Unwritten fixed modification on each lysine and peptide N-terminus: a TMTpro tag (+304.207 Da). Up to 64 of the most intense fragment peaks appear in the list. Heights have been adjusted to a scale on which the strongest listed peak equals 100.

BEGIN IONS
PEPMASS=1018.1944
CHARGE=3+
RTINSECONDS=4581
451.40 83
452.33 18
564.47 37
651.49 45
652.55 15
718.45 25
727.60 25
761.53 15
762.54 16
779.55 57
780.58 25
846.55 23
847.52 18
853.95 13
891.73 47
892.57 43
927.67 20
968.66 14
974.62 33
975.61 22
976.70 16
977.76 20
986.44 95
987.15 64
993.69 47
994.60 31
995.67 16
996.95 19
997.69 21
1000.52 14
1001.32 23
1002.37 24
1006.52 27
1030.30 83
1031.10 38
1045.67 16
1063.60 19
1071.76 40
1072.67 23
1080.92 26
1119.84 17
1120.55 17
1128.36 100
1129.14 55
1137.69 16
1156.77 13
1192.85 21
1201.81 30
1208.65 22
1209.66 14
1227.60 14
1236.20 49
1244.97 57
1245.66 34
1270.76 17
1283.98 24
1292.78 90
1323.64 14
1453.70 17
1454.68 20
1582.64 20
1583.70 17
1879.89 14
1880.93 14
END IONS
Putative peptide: DNLAQQSFN[Deamidated]MEQANYTIQSLK
Probability correct: 0.40
Alternative assignments: DNLAQ[Deamidated]QSFNMEQANYTIQSLK (0.20); DNLAQQ[Deamidated]SFNMEQANYTIQSLK (0.20); DNLAQQSFNMEQ[Deamidated]ANYTIQSLK (0.05)
The site of the modification is ambiguous.
Peak annotations, assuming the first:
* 451.40 = y1
* 564.47 = y2
* 651.49 = y3
* 779.55 = y4
* 993.69 = y6
* 1156.77 = y7
* 1270.76 = y8
* 996.95 = y14^2+
* 718.45 = b4
* 846.55 = b5
* 974.62 = b6
* 1208.65 = b8
* 1323.64 = b9
* 1454.68 = b10
* 891.73 = b13^2+
* 1030.30 = b15^2+
* 1080.92 = b16^2+
* 1137.69 = b17^2+
* 1201.81 = b18^2+
* 1244.97 = b19^2+
* 761.53 = y4-H2O
* 762.54 = y4-NH3
* 1879.89 = b14-NH3
* 1192.85 = b18-H2O^2+
* 1236.20 = b19-H2O^2+
* 1292.78 = b20-H2O^2+
* 452.33 = y1 isotope
* 652.55 = y3 isotope
* 780.58 = y4 isotope
* 975.61 = b6 isotope
* 994.60 = y6 isotope
* 1209.66 = b8 isotope
* 1880.93 = b14-NH3 isotope

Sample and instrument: The origin of the sample is Homo sapiens. Sample conditions: strain: HEK293T; material: cultured cells; extract: AHA-labelled newly synthesized proteins, streptavidin enrichment. The enzyme used for digestion was trypsin. The mass spectrometer used was Orbitrap Fusion Lumos, with CID as the fragmentation method. Low-resolution MS/MS; allow 0.5 m/z on fragment masses.